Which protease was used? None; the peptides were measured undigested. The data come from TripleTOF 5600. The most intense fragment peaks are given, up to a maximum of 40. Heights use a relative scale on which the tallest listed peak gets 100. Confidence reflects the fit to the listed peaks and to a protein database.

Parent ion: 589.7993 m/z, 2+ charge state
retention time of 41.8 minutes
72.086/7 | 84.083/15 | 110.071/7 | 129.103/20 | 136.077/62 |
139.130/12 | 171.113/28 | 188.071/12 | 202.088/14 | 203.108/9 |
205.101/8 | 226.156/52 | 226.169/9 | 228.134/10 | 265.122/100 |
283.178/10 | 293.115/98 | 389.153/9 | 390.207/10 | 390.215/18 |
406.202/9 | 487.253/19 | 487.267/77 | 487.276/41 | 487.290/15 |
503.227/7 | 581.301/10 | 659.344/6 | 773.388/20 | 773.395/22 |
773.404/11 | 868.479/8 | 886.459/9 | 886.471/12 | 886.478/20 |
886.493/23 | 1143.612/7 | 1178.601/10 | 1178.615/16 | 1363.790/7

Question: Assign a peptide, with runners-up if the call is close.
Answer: YEINATPKGW (0.99)

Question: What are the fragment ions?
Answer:
ion	m/z
Y immonium	136.077
y1	205.101
int(PK)	226.156
int(IN)	228.134
a2	265.122
int(PKG)	283.178
b2	293.115
y3	390.215
b3	406.202
y4	487.267
y6	659.344
y7	773.395
y8-H2O	868.479
y8	886.478

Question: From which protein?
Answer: Formin-binding protein 4 (FNBP4, Q8N3X1), residues 592 to 601.